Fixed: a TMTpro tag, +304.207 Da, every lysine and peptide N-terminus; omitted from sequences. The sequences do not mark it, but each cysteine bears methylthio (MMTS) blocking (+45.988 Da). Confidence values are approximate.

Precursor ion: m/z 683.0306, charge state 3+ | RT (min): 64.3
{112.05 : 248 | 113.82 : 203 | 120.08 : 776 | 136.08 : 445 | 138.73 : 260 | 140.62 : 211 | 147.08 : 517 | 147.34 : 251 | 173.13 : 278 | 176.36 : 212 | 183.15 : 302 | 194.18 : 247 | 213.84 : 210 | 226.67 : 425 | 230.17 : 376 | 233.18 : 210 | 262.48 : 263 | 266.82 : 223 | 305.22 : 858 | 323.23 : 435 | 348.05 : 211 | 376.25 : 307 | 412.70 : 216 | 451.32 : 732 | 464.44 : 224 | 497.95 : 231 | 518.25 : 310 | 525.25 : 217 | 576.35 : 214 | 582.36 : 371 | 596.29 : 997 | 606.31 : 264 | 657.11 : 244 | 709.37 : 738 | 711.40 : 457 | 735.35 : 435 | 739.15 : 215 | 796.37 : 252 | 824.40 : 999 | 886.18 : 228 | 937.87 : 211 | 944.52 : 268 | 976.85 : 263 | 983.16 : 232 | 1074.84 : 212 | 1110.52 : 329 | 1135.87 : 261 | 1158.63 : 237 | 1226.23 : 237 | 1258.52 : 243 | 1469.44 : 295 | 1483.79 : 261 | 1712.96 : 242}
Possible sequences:
1. ACALDQTGLLEMK - 99%
Modified residues: only the fixed ones; Chemical formula: C75[13C]14H153N17[15N]4O26S3; Calculated monoisotopic mass: 2046.0809 Da; Precursor mass error: -5.3 ppm; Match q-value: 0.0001; Measured neutral mass: 2046.070 Da; Termini: one end was not made by the enzyme; Residues whose order the peaks leave open: Q6-G8
Fragment assignments:
- y1, 451.32
- y2, 582.36
- y3, 711.40
- b1, 376.25
- b2, 525.25
- b3, 596.29
- b4, 709.37
- b5, 824.40
- b8, 1110.52
- whole tag, 305.22

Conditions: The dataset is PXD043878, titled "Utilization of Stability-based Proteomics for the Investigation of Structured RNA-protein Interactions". Source organism: Homo sapiens. Conditions of this sample: strain: LNCaP; material: nuclear lysate. Proteins were proteolysed with trypsin. Instrument: Orbitrap Exploris 480, HCD.